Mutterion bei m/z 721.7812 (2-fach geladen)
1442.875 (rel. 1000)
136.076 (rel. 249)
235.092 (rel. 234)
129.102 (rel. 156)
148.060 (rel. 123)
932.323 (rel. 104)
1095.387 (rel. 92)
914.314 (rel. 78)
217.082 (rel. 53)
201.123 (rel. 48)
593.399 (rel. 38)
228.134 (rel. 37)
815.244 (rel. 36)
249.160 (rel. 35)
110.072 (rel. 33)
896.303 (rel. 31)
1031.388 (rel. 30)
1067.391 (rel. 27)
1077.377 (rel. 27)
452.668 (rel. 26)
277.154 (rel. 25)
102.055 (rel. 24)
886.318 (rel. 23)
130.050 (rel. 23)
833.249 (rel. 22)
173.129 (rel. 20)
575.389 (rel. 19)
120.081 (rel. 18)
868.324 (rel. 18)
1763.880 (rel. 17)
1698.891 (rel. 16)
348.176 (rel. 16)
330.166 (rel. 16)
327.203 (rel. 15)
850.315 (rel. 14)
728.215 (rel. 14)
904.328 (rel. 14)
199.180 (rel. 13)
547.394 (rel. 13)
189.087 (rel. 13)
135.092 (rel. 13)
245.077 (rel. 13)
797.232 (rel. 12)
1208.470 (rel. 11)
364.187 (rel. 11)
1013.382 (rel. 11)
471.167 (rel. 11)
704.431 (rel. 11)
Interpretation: EM[+15.9949]GHC[+57.0215]DSVYLSE (confident)
PTMs: oxidation on M2 and carbamidomethylation on C5 | Formula: C58H87N15O24S2 | Theoretical neutral mass: 1441.5490 Da | Intensity explained: 48% | Bonds covered: 6 of 11 | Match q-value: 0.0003 | From protein: T-complex protein 1 subunit theta (CCT8, P50990) | Protein positions: 343-354
Marked peaks: [(102.055, "a1"), (110.072, "H immonium"), (130.050, "y1-H2O"), (136.076, "Y immonium"), (148.060, "y1"), (173.129, "internal LS-CO"), (201.123, "internal LS"), (217.082, "y2-H2O"), (235.092, "y2"), (249.160, "internal YL-CO"), (277.154, "internal YL"), (330.166, "y3-H2O"), (348.176, "y3"), (364.187, "internal YLS"), (471.167, "b4"), (728.215, "b6-H2O"), (815.244, "b7-H2O"), (833.249, "b7"), (868.324, "b8-CH4SO"), (904.328, "a8"), (914.314, "b8-H2O"), (932.323, "b8"), (1031.388, "b9-CH4SO"), (1067.391, "a9"), (1077.377, "b9-H2O"), (1095.387, "b9"), (1208.470, "b10")]

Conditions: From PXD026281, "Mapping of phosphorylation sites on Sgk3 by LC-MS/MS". Sample origin: Homo sapiens. Sample details: strain: HEK 293T cells (expression host); material: purified recombinant Sgk3 protein; extract: GluC digest. Cleavage enzyme: Glu-C. Acquisition instrument: Q Exactive. These are deconvoluted peaks, so an ion of higher charge, the precursor included, can appear at its 1+ m/z.